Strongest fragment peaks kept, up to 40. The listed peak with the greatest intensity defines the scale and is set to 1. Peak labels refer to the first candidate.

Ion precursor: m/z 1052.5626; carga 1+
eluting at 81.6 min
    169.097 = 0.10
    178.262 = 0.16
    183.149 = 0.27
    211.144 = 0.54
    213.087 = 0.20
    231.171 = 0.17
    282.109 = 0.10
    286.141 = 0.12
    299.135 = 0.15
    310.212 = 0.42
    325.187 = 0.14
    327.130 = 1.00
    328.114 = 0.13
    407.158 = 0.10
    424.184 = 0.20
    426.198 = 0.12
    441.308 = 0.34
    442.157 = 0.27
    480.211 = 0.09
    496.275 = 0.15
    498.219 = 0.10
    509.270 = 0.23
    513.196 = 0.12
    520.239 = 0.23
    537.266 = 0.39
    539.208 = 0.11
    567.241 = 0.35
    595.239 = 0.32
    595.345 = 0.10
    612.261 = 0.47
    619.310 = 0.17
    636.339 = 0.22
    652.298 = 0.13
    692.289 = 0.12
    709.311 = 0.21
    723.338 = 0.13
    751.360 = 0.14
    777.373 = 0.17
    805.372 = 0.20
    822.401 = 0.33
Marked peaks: 231.171 (y2+), 441.308 (y4+), 286.141 (b3+), 498.219 (b5+), 612.261 (b6+), 709.311 (b7+), 822.401 (b8+), 480.211 (b5-H2O+), 595.239 (b6-NH3+), 692.289 (b7-NH3+), 805.372 (b8-NH3+), 310.212 (int. PLV), 325.187 (int. NPL), 327.130 (int. PDN), 328.114 (int. DPD), 424.184 (int. PDNP), 442.157 (int. DPDN), 537.266 (int. PDNPL), 636.339 (int. PDNPLV)
Sequence: VADPDNPLVL (0.99)
Molecular formula: C47H77N11O16
Theoretical neutral mass: 1051.5550 Da
Precursor error: +0.3 ppm
Intensity explained: 58%
Taxon: Homo sapiens
Observed mass: 1051.555 Da
Order not fixed by the main ion series: V1-D3, P4-D5, V9-L10

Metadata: Taxonomy: Homo sapiens. Sample details: clinical group: acute myeloid leukemia; extract: HLA-bound peptides (immunoprecipitation). The analysis was done without digesting the sample with a protease. For these spectra the fragmentation method was HCD.